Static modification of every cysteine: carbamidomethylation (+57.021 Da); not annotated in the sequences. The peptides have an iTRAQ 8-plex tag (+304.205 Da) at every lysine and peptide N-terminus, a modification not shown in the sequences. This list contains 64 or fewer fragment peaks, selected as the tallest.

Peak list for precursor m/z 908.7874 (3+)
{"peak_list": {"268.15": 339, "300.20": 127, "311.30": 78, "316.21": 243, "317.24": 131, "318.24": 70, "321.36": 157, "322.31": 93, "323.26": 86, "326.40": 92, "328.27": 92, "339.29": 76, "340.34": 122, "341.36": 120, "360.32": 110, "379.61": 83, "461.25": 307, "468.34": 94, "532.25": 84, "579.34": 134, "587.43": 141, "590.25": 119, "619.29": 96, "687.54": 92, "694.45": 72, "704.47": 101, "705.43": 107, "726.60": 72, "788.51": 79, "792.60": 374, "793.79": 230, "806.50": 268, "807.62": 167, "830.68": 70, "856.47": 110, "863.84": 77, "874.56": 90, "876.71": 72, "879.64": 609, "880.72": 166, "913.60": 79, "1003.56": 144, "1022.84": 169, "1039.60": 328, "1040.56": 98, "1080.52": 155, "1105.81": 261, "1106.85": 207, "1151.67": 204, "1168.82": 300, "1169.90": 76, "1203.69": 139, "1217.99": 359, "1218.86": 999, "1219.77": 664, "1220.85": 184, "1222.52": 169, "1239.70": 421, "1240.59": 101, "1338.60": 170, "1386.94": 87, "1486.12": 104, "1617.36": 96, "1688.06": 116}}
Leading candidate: LNFLSPELPAVAEFSTNETM[+15.9949]GH
Estimated probability: 85%
Runners-up: LNFLSPELPAVAEFSTNETMGH[+15.9949], 15%
Same sequence; the site is what is uncertain.
PTMs: oxidation on M20 | Molecular formula: C114[13C]7H186N29[15N]O39S | Calculated monoisotopic mass: 2723.3419 Da | Precursor mass error: -0.6 ppm | Backbone bonds with an ion: 14 of 21 | Order taken from the database: L1-F3, P6-E7, F14-T16, M20-H22
Peak assignments under the best match:
b3^2: 340.34
y3: 360.32
y4: 461.25
y5: 590.25
y6: 704.47
y13^2: 705.43
y7-NH3: 788.51
b4: 792.60
b4 iso1: 793.79
b5: 879.64
b5 iso1: 880.72
y9: 1039.60
y9 iso1: 1040.56
b7: 1105.81
b7 iso1: 1106.85
y10-NH3: 1151.67
y10: 1168.82
y10 iso1: 1169.90
b8: 1218.86
b8 iso1: 1219.77
y11: 1239.70
y11 iso1: 1240.59
y12: 1338.60
b10: 1386.94
b11: 1486.12

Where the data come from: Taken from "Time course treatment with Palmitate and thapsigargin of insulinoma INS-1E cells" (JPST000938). The sample is from Rattus rattus. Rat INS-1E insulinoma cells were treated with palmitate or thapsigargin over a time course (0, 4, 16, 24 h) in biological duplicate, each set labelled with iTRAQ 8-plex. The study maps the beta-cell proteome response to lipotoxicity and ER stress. Proteins were subjected to digestion with trypsin. The fragmentation method was CID, and the measurements were made on LTQ Orbitrap Velos. The fragment scans are low resolution (about ±0.5 m/z).